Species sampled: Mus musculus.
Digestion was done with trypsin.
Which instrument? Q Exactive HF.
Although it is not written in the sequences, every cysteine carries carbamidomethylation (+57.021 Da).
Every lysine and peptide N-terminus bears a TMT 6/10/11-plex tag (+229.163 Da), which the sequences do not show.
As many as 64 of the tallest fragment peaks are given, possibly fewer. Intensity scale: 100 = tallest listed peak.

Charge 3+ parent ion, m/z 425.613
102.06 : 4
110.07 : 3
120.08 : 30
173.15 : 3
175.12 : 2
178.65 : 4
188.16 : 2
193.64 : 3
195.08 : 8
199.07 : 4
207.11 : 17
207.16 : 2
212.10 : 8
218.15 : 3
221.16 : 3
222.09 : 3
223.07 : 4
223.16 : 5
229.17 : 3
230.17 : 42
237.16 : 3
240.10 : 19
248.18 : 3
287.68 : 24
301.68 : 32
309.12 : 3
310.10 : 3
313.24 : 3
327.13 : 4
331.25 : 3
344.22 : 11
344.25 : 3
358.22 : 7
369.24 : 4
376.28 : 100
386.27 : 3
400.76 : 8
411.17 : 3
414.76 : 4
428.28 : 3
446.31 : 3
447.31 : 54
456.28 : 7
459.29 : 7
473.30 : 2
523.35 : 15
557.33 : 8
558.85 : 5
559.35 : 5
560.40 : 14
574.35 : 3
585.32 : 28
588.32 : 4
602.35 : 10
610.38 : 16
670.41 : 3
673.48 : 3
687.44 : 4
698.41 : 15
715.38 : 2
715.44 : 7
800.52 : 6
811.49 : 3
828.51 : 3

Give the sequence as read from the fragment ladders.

The 3+ precursor ion, m/z 425.613, has neutral mass 1273.817 Da.

y series (read from the C-terminus; start 19.018, water plus a proton):
y1 376.28: +357.26 = K(+229.16)
y2 447.31: +71.03 = A
y3 560.40: +113.09 = L/I
y4 673.48: +113.08 = L/I
Interval from the last y ion to the full peptide (MH+): 601.34 = a gap that this step does not resolve

b ions read from the N-terminal end; the starting point is a proton (1.007):
b2 473.30: +472.29 = a gap that may be R + S, after taking off the terminal +229.16 (this step gives no order)
b3 602.35: +129.05 = E
b5 828.51: +226.16 = perhaps L/I + L/I
From: last b ion; to: whole peptide (MH+ - H2O); difference: 428.30 = a gap that may be A + K(+229.16) (this step gives no order)

What the steps support is <gap 472.29>ELLAK; they leave the rest open. Any L could be I.

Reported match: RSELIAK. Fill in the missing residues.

[TMT6plex]-RS accounts for the 472.29 gap (calc. 472.296).
Whole peptide: calculated 1273.812 Da, measured 1273.817.

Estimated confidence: 0.99
Peak labels:
102.06 → Imm-E
193.64 → b1++
230.17 → tag ion
237.16 → b2++
301.68 → b3++
358.22 → b4++
376.28 → y1
414.76 → b5++
447.31 → y2
456.28 → b2-NH3
473.30 → b2
560.40 → y3
574.35 → a3
585.32 → b3-NH3
602.35 → b3
673.48 → y4
698.41 → b4-NH3
800.52 → a5
811.49 → b5-NH3
828.51 → b5